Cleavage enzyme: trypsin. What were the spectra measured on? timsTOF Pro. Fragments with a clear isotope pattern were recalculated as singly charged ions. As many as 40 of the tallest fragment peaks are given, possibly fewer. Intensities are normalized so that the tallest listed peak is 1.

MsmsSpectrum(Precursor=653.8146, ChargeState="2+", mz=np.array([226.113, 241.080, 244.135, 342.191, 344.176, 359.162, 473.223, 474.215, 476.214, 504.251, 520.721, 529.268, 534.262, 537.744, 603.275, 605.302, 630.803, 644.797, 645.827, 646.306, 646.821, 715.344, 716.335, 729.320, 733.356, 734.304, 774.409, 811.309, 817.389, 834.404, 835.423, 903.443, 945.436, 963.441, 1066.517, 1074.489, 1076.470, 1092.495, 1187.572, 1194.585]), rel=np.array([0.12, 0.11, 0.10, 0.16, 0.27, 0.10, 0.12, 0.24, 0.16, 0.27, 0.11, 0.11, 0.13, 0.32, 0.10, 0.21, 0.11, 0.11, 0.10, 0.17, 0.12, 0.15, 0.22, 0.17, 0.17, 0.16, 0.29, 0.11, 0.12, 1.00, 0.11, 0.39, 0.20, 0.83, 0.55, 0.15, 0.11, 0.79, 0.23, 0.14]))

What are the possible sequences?
TLEETQTYHGK
ID confidence: confident, 99%

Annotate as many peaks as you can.
b3 344.176, b4 473.223, y4 504.251, y9-H2O^2 537.744, y5 605.302, p-H2O^2 644.797, y6-H2O 715.344, y6-NH3 716.335, y6 733.356, y7-NH3 817.389, y7 834.404, y8-H2O 945.436, y8 963.441, y9-H2O 1074.489, y9 1092.495, y10-H2O 1187.572